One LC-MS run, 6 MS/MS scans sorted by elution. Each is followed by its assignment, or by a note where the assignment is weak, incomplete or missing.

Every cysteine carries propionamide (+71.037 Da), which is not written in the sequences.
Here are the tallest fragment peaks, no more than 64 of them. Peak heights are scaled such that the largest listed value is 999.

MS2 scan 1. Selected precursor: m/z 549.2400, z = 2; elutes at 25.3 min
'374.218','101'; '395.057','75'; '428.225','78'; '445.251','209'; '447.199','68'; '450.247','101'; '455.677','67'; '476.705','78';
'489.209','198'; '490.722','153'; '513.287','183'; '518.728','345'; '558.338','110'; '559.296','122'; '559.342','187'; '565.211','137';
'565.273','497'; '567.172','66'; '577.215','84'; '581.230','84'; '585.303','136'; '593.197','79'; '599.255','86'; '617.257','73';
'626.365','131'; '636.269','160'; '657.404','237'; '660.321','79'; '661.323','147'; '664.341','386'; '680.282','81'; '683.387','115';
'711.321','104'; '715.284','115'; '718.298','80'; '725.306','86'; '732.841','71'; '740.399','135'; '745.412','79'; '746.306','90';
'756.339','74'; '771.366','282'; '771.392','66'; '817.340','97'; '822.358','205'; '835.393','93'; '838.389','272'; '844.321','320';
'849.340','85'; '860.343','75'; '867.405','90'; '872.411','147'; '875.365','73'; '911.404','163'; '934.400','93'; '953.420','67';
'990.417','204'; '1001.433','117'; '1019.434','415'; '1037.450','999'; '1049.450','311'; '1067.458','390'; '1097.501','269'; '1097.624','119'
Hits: {"GSDCVDQFR": "probable"}
Chemical formula: C44H68N14O17S | Measured neutral mass: 1096.465 Da | Residues whose order the peaks leave open: G1-S2, Q7-R9
Peaks accounted for: 450.247 [y3], 565.273 [y4], 664.341 [y5], 838.389 [y6], 953.420 [y7]

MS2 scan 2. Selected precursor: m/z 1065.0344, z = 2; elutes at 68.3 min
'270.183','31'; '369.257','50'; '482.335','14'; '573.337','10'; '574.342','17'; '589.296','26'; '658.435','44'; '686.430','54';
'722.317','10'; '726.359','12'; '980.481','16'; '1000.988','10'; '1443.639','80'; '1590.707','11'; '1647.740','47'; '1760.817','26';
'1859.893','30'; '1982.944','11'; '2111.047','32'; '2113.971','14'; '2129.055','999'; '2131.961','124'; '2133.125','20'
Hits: {"GLVVLGFPCNQFGHQENAK": "probable"}
Chemical formula: C95H145N27O27S | Measured neutral mass: 2128.054 Da | Residues whose order the peaks leave open: G1-V3, P8-G13, Q15-A18
Peaks accounted for: 589.296 [y5], 726.359 [y6], 1443.639 [y12], 722.317 [y12^2+], 1590.707 [y13], 1647.740 [y14], 1760.817 [y15], 1859.893 [y16], 270.183 [b3], 369.257 [b4], 482.335 [b5], 686.430 [b7], 1982.944 [b18], 658.435 [a7], 2129.055 [precursor]

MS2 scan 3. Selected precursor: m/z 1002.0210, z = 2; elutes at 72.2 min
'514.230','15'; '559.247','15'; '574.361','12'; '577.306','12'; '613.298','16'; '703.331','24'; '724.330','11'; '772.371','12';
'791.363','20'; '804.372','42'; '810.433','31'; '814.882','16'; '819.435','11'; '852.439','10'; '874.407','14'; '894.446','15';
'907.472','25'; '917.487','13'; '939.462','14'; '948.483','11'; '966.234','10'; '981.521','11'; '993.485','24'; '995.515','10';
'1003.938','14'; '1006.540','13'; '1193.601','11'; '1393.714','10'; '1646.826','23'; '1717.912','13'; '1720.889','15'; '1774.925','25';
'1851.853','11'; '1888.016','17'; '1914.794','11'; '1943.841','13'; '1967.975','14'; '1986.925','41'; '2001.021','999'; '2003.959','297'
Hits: {"DLKPENLLYLTPEENSK": "probable"}
Chemical formula: C89H143N21O31 | Measured neutral mass: 2002.027 Da | Residues whose order the peaks leave open: P4-L7, L8-L10, P12-K17
Peaks accounted for: 703.331 [y6], 804.372 [y7], 1193.601 [y10], 1646.826 [y14], 1774.925 [y15], 1888.016 [y16], 810.433 [b7], 819.435 [b14-H2O^2+]

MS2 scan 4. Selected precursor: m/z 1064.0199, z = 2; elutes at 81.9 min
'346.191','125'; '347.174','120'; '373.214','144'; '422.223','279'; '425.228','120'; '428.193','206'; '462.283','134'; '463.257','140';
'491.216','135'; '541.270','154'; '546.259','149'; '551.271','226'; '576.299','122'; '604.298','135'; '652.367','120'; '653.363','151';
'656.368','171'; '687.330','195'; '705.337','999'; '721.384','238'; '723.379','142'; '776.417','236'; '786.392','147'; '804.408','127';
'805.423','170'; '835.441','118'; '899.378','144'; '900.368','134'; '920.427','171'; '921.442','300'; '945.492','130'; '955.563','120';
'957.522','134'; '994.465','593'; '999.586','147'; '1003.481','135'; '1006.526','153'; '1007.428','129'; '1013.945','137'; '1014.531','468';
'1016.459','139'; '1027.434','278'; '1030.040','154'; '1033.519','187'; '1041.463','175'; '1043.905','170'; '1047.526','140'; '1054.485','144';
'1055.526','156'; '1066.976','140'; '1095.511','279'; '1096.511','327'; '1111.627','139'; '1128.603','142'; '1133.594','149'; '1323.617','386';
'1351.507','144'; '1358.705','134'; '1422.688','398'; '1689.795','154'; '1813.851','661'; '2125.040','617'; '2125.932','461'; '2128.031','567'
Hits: {"SIIFDEVDLTDASVAESSTK": "probable"}
Chemical formula: C91H147N21O37 | Measured neutral mass: 2126.025 Da | Residues whose order the peaks leave open: S1-I3, F4-D5, D8-L9, D11-A15, S17-K20
Peaks accounted for: 422.223 [y4], 551.271 [y5], 994.465 [y10], 1095.511 [y11], 1323.617 [y13], 1422.688 [y14], 1813.851 [y17], 576.299 [b5], 705.337 [b6], 804.408 [b7], 604.298 [y6-H2O], 687.330 [b6-H2O], 786.392 [b7-H2O], 776.417 [a7], 1096.511 [y11 iso1]

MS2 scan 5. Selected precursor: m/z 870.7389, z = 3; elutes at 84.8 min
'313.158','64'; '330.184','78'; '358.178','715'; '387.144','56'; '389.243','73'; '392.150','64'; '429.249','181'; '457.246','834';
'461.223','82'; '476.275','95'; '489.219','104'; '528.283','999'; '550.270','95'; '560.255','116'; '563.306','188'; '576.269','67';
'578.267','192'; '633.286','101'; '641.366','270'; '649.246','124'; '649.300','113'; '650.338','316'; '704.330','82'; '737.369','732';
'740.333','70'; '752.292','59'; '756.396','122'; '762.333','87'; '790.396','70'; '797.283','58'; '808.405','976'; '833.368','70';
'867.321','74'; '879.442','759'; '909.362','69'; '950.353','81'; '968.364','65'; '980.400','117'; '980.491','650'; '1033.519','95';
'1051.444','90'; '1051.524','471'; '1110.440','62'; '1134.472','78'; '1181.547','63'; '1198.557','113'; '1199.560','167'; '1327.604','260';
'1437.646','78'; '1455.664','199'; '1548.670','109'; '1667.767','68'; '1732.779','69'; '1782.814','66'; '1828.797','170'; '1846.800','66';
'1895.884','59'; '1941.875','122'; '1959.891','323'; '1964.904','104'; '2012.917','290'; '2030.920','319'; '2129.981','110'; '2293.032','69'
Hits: {"LCYVALDFEQEM[Oxidation]AMAASSSSLEK": "favoured", "LCYVALDFEQEMAM[Oxidation]AASSSSLEK": "outside chance"}
The doubt is over which residue is modified.
Measured neutral mass: 2609.195 Da
Peaks accounted for (first sequence): 389.243 [y3], 476.275 [y4], 563.306 [y5], 650.338 [y6], 737.369 [y7], 808.405 [y8], 879.442 [y9], 550.270 [b4], 790.396 [y8-H2O]

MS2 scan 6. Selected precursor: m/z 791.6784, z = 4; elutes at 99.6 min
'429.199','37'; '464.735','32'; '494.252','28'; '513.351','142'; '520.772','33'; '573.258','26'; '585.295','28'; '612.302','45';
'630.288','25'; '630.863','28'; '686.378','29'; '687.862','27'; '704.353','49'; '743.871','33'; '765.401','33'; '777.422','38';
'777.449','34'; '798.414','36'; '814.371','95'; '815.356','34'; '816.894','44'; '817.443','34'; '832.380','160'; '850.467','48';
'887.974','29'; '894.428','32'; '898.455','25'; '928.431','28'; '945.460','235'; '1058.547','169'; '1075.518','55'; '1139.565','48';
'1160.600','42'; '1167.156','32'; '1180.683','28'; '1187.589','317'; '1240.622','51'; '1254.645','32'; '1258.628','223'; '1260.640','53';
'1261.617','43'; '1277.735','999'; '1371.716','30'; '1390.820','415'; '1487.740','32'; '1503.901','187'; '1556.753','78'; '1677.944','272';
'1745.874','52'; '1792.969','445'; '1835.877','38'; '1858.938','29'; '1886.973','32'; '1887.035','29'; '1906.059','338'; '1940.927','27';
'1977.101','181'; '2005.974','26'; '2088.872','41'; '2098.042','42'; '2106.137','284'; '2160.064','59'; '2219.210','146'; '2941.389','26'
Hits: {"KDGNASGTTLLEALDCILPPTRPTDKPLR": "secure"}
Chemical formula: C136H231N39O45S | Measured neutral mass: 3162.684 Da | Residues whose order the peaks leave open: K1-S6, P20-D25, K26-R29
Peaks accounted for: 513.351 [y4], 1180.683 [y10], 1277.735 [y11], 1390.820 [y12], 1503.901 [y13], 1677.944 [y14], 1792.969 [y15], 1906.059 [y16], 1977.101 [y17], 2106.137 [y18], 2219.210 [y19], 573.258 [b6], 630.288 [b7], 832.380 [b9], 945.460 [b10], 1058.547 [b11], 1187.589 [b12], 1258.628 [b13], 1371.716 [b14], 743.871 [b15^2+], 1886.973 [b18], 630.863 [y11-NH3^2+], 887.974 [y15-H2O^2+], 814.371 [b9-H2O], 815.356 [b9-NH3], 928.431 [b10-NH3], 520.772 [b11-H2O^2+], 585.295 [b12-H2O^2+], 1240.622 [b13-H2O], 1160.600 [b22-H2O^2+], 429.199 [internal EALD]

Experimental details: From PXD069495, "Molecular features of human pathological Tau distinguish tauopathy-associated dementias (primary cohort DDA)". Sampled organism(s): Homo sapiens. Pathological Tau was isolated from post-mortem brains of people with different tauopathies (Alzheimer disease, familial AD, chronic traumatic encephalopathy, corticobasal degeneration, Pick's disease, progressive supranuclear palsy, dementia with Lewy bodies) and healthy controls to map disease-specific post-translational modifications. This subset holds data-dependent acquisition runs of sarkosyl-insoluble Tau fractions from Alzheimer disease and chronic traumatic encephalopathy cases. Digestion of the proteins employed trypsin. The measurements were made on timsTOF Pro.